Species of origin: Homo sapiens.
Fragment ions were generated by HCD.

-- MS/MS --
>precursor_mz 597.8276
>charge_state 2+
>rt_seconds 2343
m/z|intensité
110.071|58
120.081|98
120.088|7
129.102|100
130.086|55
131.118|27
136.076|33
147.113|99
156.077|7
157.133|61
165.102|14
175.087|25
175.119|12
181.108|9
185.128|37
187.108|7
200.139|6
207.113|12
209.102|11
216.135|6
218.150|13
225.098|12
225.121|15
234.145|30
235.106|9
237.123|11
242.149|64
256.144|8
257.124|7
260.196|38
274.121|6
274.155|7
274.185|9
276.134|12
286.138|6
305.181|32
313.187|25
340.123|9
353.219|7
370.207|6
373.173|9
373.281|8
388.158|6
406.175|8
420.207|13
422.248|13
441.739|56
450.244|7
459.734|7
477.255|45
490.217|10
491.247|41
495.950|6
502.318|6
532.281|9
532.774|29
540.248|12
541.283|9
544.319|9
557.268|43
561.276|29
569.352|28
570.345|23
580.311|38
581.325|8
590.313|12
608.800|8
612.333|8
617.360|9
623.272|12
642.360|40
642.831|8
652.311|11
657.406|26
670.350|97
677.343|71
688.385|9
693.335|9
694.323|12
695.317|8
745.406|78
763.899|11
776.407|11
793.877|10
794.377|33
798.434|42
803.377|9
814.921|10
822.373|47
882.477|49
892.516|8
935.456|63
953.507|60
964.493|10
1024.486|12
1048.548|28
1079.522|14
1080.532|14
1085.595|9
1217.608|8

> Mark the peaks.
147.113 y1
260.196 y2
373.281 y3
502.318 y4
617.360 y5
688.385 y6
745.406 y7
882.477 y8
441.739 y8++
953.507 y9
477.255 y9++
541.283 y10++
242.149 b2
313.187 b3
450.244 b4
693.335 b7
822.373 b8
935.456 b9
1048.548 b10
129.102 y1-H2O
130.086 y1-NH3
532.281 y10-H2O++
532.774 y10-NH3++
225.121 b2-NH3
561.276 b6-NH3
422.248 a4
794.377 a8
110.071 imm H

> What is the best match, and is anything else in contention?
LQAHGADELLK 99%